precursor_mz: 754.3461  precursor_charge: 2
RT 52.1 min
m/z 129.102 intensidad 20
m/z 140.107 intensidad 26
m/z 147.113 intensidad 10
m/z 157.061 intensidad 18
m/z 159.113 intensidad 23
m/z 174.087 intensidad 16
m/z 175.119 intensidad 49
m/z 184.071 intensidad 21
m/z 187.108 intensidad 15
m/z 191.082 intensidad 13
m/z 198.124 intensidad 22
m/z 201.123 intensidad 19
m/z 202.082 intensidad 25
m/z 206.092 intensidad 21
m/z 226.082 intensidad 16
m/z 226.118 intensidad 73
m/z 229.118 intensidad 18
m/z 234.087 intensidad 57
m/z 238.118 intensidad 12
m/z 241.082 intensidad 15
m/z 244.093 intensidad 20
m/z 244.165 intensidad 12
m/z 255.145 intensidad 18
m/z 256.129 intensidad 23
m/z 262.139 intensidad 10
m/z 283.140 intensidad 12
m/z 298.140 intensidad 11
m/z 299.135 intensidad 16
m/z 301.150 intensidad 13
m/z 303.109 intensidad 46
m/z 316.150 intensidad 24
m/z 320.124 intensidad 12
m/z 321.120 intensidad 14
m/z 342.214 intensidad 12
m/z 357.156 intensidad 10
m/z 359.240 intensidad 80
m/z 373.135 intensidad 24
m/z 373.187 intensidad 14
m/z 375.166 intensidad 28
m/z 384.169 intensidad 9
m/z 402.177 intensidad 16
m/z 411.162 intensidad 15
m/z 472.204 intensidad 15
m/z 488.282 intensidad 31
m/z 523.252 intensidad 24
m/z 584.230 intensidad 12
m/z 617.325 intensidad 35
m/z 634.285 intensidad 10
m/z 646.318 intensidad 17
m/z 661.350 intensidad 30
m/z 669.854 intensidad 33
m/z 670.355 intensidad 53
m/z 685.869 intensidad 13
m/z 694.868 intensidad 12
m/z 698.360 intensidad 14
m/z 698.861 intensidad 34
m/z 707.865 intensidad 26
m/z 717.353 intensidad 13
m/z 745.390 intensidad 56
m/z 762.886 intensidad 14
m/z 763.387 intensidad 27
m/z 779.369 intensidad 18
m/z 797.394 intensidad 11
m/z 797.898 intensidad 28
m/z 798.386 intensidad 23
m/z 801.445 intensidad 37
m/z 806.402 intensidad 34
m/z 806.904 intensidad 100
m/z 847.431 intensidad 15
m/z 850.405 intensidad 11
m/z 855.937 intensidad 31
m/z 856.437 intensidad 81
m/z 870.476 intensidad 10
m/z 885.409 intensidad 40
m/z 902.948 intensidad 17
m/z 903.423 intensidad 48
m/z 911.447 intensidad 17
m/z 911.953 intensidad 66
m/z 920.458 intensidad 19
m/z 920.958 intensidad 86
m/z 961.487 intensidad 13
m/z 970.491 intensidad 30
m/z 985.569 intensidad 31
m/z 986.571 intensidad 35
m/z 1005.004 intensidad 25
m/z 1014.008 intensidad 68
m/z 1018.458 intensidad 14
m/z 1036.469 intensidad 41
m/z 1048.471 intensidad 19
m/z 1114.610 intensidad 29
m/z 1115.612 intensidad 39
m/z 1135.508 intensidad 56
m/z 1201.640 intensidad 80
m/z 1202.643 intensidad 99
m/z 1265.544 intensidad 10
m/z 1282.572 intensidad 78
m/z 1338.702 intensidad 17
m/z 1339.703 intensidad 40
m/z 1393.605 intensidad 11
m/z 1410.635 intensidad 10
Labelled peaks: [(147.113, "y1"), (262.139, "y2"), (523.252, "y4"), (798.386, "y6"), (885.409, "y7"), (1048.471, "y8"), (1135.508, "y9"), (1282.572, "y10"), (1410.635, "y11"), (226.118, "b2"), (373.187, "b3"), (129.102, "y1-18"), (634.285, "y5-17"), (1265.544, "y10-17"), (1393.605, "y11-17"), (198.124, "a2")]
Leading candidate: PQFSYSFQNFDK
Conf.: good
Modifications: none | Formula: C71H94N16O21 | Calculated monoisotopic mass: 1506.6779 Da | Precursor error: -0.2 ppm | Share of listed intensity explained: 15% | Protein: Large ribosomal subunit protein uL22 (rpl22p, A0A060HD96) | Termini: one end was not made by the enzyme | Residues the ladder does not order: F7-Q8, N9-F10

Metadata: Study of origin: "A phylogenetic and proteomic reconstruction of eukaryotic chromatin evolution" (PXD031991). Experimental condition: organism: Acanthamoeba castellanii; extract: acid-extracted histones. Digestion protease: trypsin. How were the spectra acquired? On Orbitrap Fusion Lumos, using HCD.